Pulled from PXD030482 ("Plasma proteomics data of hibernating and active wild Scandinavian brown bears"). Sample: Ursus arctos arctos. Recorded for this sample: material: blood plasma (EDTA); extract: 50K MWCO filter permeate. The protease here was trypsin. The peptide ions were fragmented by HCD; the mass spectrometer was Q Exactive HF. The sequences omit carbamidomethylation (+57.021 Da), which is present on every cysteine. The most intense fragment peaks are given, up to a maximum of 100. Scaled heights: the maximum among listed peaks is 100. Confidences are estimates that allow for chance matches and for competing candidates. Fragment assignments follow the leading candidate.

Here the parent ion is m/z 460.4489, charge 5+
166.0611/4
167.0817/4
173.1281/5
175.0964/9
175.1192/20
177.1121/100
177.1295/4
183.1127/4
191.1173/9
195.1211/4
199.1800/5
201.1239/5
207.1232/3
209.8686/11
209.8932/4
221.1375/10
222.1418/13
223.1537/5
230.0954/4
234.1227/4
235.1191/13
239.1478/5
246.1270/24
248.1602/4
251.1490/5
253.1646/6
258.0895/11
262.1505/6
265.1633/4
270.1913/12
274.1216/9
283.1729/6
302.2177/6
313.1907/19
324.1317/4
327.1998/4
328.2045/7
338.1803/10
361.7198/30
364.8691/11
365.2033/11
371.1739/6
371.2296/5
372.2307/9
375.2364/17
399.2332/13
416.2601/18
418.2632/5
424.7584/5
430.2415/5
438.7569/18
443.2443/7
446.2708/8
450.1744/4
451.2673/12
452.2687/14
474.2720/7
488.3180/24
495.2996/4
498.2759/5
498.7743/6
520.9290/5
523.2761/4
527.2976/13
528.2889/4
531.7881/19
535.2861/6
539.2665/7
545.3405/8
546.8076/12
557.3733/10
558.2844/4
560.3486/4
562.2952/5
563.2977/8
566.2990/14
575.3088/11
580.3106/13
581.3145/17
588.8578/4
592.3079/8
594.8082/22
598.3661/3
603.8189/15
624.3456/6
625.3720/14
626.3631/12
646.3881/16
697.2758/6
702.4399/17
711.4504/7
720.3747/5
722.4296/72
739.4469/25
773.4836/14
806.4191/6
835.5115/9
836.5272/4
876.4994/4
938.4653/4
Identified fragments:
722.43	y6
361.72	y6++
739.45	b6
488.32	y4
246.13	int(CL-CO)
594.81	b11-H2O++
175.12	y1
531.79	b9++
313.19	y5++
438.76	b7++
375.24	y3
603.82	b11++
625.37	y5
566.30	b10-H2O++
399.23	b3
527.30	b4
235.12	int(PH)
626.36	b5
546.81	y9++
270.19	b2
451.27	int(HLLS)
365.20	y9+++ isotope
258.09	int(PC)
364.87	y9+++
575.31	b10++
191.12	b3-H2O++
835.51	y7
274.12	int(CL)
711.45	a6
474.27	b8++
253.16	b2-NH3
371.17	int(PCL)
262.15	y2
498.77	y8++ isotope
251.15	int(LH)
430.24	b7-NH3++
223.15	int(LH-CO)
201.12	int(LS)
498.28	y8++
173.13	int(LS-CO)
418.26	y7++
183.11	int(LS-H2O)
523.28	b9-NH3++
876.50	b7
324.13	int(HAD)
230.10	int(PC-CO)
558.28	y15+++
598.37	a5
207.12	int(PH-CO)
Candidate: RLEQVLHADSGPCLPHLLSR
Confidence: 0.99
Modified residues: only the fixed ones
Theoretical neutral mass: 2297.2063 Da
Mass error: +0.8 ppm
Matched intensity: 56%
Backbone bonds with an ion: 18 of 19
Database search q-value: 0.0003
Observed mass: 2297.208 Da